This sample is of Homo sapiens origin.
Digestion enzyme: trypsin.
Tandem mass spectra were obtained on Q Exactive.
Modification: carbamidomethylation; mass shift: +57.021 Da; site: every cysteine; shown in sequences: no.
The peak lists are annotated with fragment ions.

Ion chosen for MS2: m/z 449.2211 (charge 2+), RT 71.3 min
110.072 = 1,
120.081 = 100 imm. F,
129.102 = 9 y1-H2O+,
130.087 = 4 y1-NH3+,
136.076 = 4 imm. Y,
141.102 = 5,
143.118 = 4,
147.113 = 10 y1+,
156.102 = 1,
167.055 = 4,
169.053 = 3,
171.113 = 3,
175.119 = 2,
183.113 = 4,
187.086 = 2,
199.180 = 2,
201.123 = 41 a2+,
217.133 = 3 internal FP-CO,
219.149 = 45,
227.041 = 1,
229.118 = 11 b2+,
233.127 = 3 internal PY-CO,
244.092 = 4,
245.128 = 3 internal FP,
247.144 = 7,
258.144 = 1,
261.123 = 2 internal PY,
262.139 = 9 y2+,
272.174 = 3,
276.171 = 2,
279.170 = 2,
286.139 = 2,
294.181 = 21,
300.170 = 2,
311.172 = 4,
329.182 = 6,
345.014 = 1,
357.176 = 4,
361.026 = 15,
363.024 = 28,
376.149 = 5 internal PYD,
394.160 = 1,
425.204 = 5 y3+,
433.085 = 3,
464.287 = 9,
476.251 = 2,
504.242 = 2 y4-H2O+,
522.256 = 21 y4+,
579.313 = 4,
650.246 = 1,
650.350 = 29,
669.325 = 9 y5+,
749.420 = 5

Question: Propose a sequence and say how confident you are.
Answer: DLFPYDK (prob. 99%)
Looks chimeric with: FVADGIFK, charge 2, m/z 448.75; its peaks: 247.14 (b2+); 294.18 (y2+); 464.29 (y4+); 579.31 (y5+); 650.35 (y6+); 749.42 (y7+)